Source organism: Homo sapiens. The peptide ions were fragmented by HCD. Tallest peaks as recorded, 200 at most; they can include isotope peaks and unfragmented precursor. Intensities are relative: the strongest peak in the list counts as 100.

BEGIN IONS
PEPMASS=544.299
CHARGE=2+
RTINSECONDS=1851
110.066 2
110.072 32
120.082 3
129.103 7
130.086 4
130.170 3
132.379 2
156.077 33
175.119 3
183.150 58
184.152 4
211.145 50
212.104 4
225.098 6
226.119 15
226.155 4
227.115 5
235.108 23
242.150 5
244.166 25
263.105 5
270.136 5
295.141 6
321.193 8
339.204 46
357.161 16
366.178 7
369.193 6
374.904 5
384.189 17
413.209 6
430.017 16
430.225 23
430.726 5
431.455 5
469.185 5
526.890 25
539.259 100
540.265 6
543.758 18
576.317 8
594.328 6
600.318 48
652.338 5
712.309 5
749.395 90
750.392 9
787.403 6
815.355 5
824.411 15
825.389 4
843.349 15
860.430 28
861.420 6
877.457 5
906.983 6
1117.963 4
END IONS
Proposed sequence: PLQPLPNTAH, 99%
PTMs: none
Intensity explained: 63%
Protein match: Ribonuclease P protein subunit p21 (RPP21, Q9H633)
Location: 126-135
Precursor neutral mass: 1086.583 Da
Fragment annotation: 110.072 = immonium H; 156.077 = y1; 183.150 = a2; 184.152 = a2 13C; 211.145 = b2; 212.104 = PN internal; 226.119 = QP internal; 227.115 = y2; 242.150 = LQ internal; 270.136 = y5^2; 321.193 = b3-18; 339.204 = b3; 384.189 = PNTA internal; 430.225 = y8-18^2; 430.726 = y8-18^2 13C; 539.259 = y5; 540.265 = y5 13C; 594.328 = PLPNTA internal; 652.338 = y6; 749.395 = y7; 750.392 = y7 13C; 860.430 = y8-17; 877.457 = y8